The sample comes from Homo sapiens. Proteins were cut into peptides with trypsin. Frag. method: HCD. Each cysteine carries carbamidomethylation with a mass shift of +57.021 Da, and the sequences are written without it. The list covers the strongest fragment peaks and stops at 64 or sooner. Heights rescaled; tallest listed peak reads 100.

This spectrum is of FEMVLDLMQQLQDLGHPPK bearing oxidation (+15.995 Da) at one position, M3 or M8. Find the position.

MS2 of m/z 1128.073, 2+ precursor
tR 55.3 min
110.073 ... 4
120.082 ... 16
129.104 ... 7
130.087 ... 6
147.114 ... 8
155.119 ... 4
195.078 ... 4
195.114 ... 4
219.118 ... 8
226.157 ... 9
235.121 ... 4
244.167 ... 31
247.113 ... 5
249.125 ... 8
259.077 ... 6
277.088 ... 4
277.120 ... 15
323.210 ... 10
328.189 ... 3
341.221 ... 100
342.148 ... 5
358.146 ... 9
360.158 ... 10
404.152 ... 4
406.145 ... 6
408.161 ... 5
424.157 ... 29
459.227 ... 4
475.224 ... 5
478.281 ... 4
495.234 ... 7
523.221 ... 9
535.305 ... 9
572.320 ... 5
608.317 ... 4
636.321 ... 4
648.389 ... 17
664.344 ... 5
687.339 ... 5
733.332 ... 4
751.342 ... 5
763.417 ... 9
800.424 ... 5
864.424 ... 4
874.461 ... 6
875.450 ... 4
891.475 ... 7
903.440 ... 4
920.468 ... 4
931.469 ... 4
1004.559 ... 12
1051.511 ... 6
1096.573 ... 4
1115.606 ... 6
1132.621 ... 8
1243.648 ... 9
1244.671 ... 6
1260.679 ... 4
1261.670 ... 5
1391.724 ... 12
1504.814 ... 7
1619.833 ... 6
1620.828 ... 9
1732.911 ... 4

Modification site M3, peptide FEM(ox)VLDLMQQLQDLGHPPK. Fits M3, not M8: b3 at 424.157, b4 at 523.221 and y12 at 1391.724.

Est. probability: 99%
Peak identities:
| m/z | ion |
|---|---|
| 147.114 | y1 |
| 244.167 | y2 |
| 341.221 | y3 |
| 478.281 | y4 |
| 535.305 | y5 |
| 648.389 | y6 |
| 763.417 | y7 |
| 891.475 | y8 |
| 1004.559 | y9 |
| 1132.621 | y10 |
| 1260.679 | y11 |
| 1391.724 | y12 |
| 1504.814 | y13 |
| 1619.833 | y14 |
| 1732.911 | y15 |
| 277.120 | b2 |
| 424.157 | b3 |
| 523.221 | b4 |
| 751.342 | b6 |
| 864.424 | b7 |
| 129.104 | y1-H2O |
| 130.087 | y1-NH3 |
| 226.157 | y2-H2O |
| 323.210 | y3-H2O |
| 1243.648 | y11-NH3 |
| 360.158 | b3-CH4SO |
| 406.145 | b3-H2O |
| 459.227 | b4-CH4SO |
| 687.339 | b6-CH4SO |
| 733.332 | b6-H2O |
| 800.424 | b7-CH4SO |
| 931.469 | b8-CH4SO |
| 249.125 | a2 |
| 495.234 | a4 |
| 195.114 | internal PP |
| 219.118 | internal M(ox)V-CO |
| 235.121 | internal HP |
| 247.113 | internal M(ox)V |
| 259.077 | internal EM(ox)-H2O |
| 277.088 | internal EM(ox) |
| 328.189 | internal VLD |
| 475.224 | internal M(ox)VLD |
| 110.073 | immonium H |
| 120.082 | immonium F |
| 1620.828 | y14 isotope |